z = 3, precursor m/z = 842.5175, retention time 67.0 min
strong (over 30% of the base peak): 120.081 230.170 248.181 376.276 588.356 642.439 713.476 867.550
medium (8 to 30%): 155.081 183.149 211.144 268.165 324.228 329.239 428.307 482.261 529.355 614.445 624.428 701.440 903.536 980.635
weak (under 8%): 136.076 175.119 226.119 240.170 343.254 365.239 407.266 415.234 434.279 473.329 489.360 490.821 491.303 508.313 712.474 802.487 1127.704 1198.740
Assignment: [+229.1629]-VVTIAPGLFATPLLTTLPDK[+229.1629]
Conf.: 0.99
Modifications: a TMT 6/10/11-plex tag on the N-terminus and a TMT 6/10/11-plex tag on K20; Theoretical neutral mass: 2524.5286 Da; Error: +0.8 ppm; Explained intensity: 84%; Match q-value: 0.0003; Species: Rattus norvegicus; Order taken from the database: P6-G7, T11-L14
Labelled peaks: 120.081: imm. F, 155.081: int PG, 183.149: int PL-CO, 211.144: int PL, 226.119: int APG, 230.170: cleaved tag, 268.165: int PGL, 324.228: int PLL, 329.239: b1, 376.276: y1, 415.234: int PGLF, 428.307: b2, 491.303: y2, 529.355: b3, 588.356: y3, 614.445: a4, 624.428: b4-H2O, 642.439: b4, 701.440: y4, 713.476: b5, 802.487: y5, 867.550: b7, 903.536: y6, 980.635: b8, 1127.704: b9, 1198.740: b10

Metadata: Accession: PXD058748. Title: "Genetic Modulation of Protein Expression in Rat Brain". Species sampled: Rattus norvegicus. Proteolysis: trypsin. Peptides were fragmented with HCD and the spectra were recorded on Orbitrap Fusion.